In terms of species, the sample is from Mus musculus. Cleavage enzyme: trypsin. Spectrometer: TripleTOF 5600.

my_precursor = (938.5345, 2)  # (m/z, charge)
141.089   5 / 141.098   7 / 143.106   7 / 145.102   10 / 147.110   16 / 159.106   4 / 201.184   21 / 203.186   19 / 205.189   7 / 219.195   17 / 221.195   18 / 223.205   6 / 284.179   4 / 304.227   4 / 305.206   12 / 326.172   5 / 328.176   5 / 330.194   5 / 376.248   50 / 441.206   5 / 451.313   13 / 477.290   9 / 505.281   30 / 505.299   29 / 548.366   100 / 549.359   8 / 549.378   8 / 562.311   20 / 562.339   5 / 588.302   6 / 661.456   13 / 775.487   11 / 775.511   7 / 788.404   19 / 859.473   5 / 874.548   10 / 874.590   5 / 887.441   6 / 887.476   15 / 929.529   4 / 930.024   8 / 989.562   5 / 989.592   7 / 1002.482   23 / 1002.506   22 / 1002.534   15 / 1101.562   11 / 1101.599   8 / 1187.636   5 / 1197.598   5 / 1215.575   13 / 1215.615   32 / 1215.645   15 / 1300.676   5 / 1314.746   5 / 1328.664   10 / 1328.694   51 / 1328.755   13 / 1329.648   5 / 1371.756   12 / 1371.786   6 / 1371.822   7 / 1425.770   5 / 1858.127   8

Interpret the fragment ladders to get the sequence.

Neutral mass 1875.054 Da (precursor m/z 938.5345, 2+).

y ladder (C-terminus first), start = water + proton (19.018):
y1 451.313: +432.295 = K(+304.21)
y2 548.366: +97.053 = P
y3 661.456: +113.090 = L/I
y4 775.487: +114.031 = N
y6 989.592: +214.105 = possibly D + V (order not shown)
y(n) 1314.746: +325.154 = an unresolved gap
y(n) 1371.786: +57.040 = G
Interval from the last y ion to the full peptide (MH+): 504.28 = possibly A + E, after taking off the terminal +304.21 (order not shown)

Reading from the N-terminal end, the b series starts at a proton (1.007):
b1 376.248: +375.241 = A with the terminal +304.21
b2 505.299: +129.051 = E
b3 562.311: +57.012 = G
b5 788.404: +226.093 = possibly E + P (order not shown)
b6 887.476: +99.072 = V
b7 1002.506: +115.030 = D
b8 1101.562: +99.056 = V
b9 1215.615: +114.053 = N
b10 1328.694: +113.079 = L/I
Interval from the last b ion to the full peptide (MH+ less H2O): 529.36 = possibly K(+304.21) + P (order not shown)

From these steps alone: (itraq8)-AEG[gap 226.093]VDVNLPK(itraq8). L is written for L/I.

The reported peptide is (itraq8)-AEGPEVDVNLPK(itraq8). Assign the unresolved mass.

PE weighs 226.095, for the gap of 226.093.
Peptide mass: 1875.056 Da (calculated).

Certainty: near certain, 99%
Fragment matches:
548.366  y2+
1328.694  b10+
376.248  b1+
1215.615  b9+
505.299  b2+
1002.506  b7+
562.311  b3+
788.404  b5+
887.476  b6+
451.313  y1+
661.456  y3+
1101.562  b8+
775.487  y4+
477.290  a2+
930.024  precursor-NH3++
989.592  y6+
1371.786  y10+
326.172  int. PEV
1197.598  b9-H2O+
1314.746  y9+
859.473  a6+
1425.770  b11+
929.529  precursor-H2O++